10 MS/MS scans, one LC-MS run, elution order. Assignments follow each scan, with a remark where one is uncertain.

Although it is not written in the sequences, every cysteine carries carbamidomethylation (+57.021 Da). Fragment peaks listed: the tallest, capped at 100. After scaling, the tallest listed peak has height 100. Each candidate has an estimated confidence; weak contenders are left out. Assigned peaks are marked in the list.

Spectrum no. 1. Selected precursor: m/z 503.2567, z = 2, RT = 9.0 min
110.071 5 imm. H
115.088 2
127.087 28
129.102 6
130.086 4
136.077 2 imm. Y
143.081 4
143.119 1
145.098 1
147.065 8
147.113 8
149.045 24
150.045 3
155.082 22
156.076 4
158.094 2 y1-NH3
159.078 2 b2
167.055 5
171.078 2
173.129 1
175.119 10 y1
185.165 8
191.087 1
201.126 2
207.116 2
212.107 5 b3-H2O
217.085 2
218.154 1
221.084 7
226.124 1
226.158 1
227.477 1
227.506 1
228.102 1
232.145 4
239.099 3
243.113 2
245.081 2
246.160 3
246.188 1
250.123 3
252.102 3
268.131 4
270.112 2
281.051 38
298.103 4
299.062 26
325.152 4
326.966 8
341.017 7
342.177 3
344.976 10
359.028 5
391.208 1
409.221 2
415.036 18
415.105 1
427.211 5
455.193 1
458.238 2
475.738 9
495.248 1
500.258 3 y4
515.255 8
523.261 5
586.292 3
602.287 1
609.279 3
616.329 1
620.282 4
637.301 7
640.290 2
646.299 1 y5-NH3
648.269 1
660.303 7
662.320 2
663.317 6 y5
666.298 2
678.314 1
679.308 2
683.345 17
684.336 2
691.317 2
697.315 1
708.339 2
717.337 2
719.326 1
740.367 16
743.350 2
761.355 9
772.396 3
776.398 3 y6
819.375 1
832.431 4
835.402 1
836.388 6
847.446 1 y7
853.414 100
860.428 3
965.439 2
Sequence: ASALYTHSR
Certainty: probable
Theoretical neutral mass: 1004.5039 Da
Intensity explained: 7%

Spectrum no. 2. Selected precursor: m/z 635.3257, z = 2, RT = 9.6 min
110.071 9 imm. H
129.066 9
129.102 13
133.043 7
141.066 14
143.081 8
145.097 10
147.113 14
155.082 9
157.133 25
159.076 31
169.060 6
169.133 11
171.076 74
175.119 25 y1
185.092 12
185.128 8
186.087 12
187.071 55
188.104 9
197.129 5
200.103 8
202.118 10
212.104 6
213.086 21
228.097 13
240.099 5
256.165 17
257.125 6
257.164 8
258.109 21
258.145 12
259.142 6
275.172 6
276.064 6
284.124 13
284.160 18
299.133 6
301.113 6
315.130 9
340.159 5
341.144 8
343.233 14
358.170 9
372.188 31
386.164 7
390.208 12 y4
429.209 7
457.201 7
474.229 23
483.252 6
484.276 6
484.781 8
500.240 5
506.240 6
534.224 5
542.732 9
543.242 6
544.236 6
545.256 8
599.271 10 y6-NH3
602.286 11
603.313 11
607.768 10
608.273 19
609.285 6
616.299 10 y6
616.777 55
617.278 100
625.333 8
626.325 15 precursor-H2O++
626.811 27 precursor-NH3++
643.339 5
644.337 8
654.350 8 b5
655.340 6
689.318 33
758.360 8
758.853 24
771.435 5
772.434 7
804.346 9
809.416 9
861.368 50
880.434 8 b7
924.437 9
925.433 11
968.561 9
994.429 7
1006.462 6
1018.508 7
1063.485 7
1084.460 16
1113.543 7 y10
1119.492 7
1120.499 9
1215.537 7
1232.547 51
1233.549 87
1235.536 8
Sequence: RNHFVPEAGSR
Certainty: probable
Theoretical neutral mass: 1268.6374 Da
Intensity explained: 9%
From protein: Collagen alpha-3(VI) chain (COL6A3, E1BB91)

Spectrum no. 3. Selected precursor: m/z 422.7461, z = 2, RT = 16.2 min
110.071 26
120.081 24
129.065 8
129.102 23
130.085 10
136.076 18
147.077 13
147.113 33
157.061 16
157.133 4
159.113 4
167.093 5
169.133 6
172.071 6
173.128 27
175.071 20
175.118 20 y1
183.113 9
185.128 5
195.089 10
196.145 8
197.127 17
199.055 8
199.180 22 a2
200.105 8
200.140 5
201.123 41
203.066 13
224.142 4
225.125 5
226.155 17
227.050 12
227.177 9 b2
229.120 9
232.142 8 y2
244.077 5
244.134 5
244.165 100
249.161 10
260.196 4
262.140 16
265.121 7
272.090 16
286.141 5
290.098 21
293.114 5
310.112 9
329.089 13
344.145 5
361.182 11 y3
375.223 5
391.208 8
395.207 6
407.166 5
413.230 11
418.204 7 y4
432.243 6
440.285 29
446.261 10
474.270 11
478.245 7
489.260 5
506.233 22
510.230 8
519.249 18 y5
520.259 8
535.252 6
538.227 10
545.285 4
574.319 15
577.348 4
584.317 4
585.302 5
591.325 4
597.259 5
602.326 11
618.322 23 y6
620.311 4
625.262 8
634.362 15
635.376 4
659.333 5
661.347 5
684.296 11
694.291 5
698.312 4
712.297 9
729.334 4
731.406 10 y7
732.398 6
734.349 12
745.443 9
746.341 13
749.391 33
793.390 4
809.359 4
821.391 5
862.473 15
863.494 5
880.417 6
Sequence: LLVTGEGR
Certainty: probable
Theoretical neutral mass: 843.4814 Da
Intensity explained: 11%
From protein: Alanine aminotransferase 1 (GPT, A4IFH5)

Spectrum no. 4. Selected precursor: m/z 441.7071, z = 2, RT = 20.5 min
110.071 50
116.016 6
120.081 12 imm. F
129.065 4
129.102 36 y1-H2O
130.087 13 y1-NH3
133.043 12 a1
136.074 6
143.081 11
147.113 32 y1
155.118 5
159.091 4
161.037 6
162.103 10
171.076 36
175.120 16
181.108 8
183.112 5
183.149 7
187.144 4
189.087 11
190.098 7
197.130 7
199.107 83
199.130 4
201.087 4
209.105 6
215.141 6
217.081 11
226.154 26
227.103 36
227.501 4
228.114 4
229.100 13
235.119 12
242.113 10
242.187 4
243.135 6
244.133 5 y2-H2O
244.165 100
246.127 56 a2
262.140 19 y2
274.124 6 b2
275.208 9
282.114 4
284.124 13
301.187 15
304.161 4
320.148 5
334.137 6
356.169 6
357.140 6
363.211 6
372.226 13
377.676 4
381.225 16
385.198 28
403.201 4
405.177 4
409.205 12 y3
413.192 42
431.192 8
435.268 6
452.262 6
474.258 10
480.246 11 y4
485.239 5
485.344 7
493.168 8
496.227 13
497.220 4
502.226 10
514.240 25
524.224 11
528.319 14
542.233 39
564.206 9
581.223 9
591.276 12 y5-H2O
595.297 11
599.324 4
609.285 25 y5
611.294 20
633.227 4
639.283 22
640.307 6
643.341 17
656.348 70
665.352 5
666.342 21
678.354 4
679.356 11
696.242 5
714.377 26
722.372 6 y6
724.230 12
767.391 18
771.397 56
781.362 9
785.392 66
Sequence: CLEAFDK
Certainty: probable
Theoretical neutral mass: 881.3953 Da
Intensity explained: 17%
From protein: Uridylate-specific endoribonuclease (ENDOU, A6QLQ8)

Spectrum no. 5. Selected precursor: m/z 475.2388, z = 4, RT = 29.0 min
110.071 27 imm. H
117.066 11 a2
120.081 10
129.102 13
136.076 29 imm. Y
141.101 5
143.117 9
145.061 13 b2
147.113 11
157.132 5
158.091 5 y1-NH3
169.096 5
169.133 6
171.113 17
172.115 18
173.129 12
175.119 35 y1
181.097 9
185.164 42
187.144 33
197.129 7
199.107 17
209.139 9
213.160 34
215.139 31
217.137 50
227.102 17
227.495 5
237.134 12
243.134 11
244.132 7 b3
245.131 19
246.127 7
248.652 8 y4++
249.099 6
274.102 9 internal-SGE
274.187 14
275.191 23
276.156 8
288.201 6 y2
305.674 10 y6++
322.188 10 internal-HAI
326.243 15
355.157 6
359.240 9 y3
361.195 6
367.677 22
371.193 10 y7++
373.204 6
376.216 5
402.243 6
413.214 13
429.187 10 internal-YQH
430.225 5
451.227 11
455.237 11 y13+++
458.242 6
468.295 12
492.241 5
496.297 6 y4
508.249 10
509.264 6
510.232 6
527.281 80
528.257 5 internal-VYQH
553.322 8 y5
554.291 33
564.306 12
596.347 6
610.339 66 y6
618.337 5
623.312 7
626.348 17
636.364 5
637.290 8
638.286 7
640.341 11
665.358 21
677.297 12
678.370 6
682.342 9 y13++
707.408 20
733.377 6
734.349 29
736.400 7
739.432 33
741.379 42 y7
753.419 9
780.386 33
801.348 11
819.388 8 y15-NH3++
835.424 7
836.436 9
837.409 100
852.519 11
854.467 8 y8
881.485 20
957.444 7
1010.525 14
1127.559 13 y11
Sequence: SGVYQHVSGEIMGGHAIR
Certainty: confident
Theoretical neutral mass: 1896.9265 Da
Intensity explained: 25%
From protein: Cathepsin B (CTSB, P07688)
Likely co-fragmented peptide: MLAPEGALNIHEK (3+, m/z 474.92): y1 147.11, b2 245.13, y2 276.16, y3 413.21, y5 640.34, y6 753.42, y8 881.49, b10 1010.53

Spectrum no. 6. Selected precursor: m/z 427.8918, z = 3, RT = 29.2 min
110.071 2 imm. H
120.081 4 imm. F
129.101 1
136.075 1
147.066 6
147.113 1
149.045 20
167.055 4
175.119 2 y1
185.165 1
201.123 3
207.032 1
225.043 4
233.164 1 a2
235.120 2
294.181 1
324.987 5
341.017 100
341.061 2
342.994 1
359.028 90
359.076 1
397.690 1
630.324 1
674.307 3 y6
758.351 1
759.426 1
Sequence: FLLPHPEDASR
Certainty: possible

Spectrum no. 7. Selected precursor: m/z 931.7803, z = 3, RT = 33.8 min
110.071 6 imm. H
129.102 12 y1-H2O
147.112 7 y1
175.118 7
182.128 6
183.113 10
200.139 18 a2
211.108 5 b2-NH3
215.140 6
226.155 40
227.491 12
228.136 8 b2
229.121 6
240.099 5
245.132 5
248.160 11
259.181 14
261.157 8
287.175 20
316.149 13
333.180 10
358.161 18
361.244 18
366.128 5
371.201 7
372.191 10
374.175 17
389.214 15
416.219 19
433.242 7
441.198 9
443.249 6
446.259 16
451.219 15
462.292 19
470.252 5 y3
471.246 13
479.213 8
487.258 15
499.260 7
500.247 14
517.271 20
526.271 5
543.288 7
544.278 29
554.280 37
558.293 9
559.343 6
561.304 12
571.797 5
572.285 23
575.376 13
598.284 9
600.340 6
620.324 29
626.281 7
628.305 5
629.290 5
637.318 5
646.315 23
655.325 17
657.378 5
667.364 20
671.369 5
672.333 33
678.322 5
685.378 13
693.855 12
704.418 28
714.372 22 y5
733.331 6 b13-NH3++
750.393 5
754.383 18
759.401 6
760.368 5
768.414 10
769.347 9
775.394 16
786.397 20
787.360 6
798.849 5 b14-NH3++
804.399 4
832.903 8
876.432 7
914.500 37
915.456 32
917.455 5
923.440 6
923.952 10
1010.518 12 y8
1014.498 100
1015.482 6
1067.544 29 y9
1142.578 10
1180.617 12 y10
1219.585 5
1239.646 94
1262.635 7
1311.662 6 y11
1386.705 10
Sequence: QVEATVHKGDECQMLGPAQPFHWK
Certainty: probable
Theoretical neutral mass: 2792.3163 Da
Intensity explained: 11%
From protein: Plectin (PLEC, A0A3Q1MRS3)

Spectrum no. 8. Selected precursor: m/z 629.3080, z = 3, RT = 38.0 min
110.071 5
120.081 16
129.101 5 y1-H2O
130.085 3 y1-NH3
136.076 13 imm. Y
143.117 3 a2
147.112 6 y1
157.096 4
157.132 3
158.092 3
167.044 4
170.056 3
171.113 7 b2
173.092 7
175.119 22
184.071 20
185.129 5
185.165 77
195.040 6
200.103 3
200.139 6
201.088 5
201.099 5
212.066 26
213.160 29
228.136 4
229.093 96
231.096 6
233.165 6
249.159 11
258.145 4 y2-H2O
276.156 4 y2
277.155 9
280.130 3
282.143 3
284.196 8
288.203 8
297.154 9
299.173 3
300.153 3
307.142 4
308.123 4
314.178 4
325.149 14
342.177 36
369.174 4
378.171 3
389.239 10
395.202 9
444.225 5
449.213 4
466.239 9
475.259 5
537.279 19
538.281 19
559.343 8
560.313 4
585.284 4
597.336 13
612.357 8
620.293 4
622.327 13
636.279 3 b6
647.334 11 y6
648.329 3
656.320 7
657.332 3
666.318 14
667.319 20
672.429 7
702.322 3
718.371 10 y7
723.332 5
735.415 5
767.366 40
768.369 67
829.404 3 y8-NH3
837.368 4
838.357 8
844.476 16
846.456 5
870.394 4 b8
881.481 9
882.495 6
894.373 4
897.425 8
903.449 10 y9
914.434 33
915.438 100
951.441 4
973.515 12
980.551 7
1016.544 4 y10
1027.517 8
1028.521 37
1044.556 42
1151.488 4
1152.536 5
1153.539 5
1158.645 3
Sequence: VAAACYYALGQASGLNEK
Certainty: probable
Theoretical neutral mass: 1884.9040 Da
Intensity explained: 8%
From protein: Trichohyalin (TCHH, A0A3Q1LZM5)

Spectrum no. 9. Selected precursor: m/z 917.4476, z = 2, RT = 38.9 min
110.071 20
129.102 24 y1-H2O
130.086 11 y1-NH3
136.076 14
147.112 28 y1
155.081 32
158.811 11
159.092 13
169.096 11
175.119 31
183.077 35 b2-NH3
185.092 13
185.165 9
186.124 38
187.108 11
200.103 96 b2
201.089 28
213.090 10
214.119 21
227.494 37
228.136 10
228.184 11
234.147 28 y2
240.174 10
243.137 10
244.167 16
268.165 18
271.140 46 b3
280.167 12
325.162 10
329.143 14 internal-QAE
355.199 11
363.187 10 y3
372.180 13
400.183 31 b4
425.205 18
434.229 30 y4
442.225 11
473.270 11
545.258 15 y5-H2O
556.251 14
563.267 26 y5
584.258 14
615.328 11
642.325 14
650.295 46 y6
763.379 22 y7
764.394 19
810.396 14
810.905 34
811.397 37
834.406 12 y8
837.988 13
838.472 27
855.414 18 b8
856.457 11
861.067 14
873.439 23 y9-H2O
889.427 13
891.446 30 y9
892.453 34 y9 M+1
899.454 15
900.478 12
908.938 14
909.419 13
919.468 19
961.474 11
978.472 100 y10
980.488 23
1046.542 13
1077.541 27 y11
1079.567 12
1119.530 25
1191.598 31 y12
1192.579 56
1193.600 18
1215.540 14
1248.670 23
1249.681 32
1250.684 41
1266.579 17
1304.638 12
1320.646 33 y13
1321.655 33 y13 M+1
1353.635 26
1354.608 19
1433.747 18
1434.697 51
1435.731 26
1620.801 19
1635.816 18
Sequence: AQAELENVSGALSEAESK with an M+1 precursor
Certainty: probable
Theoretical neutral mass: 1831.8800 Da
Intensity explained: 39%

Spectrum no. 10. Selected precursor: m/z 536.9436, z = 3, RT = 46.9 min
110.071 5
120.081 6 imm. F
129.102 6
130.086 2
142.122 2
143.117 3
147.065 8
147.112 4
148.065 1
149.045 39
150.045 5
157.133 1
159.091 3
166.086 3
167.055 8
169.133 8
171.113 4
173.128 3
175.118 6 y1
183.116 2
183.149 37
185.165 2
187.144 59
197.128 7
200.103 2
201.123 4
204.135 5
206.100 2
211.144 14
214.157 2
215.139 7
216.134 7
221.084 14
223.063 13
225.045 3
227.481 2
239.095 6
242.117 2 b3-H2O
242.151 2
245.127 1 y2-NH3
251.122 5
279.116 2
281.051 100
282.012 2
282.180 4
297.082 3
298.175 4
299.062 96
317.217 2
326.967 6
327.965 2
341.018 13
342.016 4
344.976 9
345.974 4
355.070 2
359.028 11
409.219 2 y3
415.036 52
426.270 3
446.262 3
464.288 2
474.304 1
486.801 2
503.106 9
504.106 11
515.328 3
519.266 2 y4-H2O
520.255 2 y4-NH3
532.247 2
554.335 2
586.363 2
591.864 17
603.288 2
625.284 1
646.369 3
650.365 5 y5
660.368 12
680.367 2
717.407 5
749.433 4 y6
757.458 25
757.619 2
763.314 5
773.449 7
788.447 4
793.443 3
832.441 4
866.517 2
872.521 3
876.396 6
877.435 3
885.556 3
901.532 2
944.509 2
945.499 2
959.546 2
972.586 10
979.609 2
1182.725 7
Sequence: GTTAAQMAQVLQFSR
Certainty: probable
Theoretical neutral mass: 1607.8090 Da
Intensity explained: 4%
From protein: Serpin B10 (SERPINB10, A5PJK0)
Likely co-fragmented peptide: TIPIPISKPPVFIGK (3+, m/z 536.34): y1 147.11, y2 204.14, b2 215.14, y3 317.22, y4 464.29, y7 757.46, y8 885.56, y9 972.59, y11 1182.73

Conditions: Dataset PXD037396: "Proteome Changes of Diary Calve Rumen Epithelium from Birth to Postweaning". Derived from Bos taurus. Experimental condition: strain: Holstein; material: rumen epithelium. The sample was digested using trypsin. The measurements used Q Exactive HF as the mass spectrometer and HCD for fragmentation.